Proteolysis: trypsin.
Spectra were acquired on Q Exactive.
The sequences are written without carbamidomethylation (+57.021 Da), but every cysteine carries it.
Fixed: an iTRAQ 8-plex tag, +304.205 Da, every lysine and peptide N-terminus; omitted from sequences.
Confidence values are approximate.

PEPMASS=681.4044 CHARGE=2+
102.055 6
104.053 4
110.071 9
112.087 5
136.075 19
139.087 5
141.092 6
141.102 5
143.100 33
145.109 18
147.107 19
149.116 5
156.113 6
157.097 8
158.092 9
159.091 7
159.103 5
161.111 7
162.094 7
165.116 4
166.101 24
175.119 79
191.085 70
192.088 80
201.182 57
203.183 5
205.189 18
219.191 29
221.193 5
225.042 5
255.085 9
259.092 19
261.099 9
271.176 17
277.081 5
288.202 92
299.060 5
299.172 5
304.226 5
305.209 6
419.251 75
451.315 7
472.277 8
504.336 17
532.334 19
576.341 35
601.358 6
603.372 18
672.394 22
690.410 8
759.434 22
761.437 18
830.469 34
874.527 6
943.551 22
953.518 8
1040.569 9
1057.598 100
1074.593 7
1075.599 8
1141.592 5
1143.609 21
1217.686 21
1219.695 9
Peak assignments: 175.119 y1 +R | 288.202 y2 +L | 601.358 y5 +LAE | 672.394 y6 +A | 830.469 y8 +GT | 943.551 y9 +L | 472.277 y9++ | 419.251 b1 +N | 532.334 b2 +L | 690.410 b4 +GT | 761.437 b5 +A | 874.527 b6 +L | 1074.593 b8 +AE | 158.092 y1-NH3 | 271.176 y2-NH3 | 1057.598 b8-NH3 | 504.336 a2 | 102.055 imm. E | 112.087 imm. R-NH3 | 305.209 intact tag | 1075.599 b8 M+1
Peptide: NLGTALAELR (prob. 99%)
Mods: only the fixed ones
Elemental formula: C52[13C]7H104N17[15N]O18
Precursor error: -2.8 ppm
Backbone bonds with an ion: 7 of 9
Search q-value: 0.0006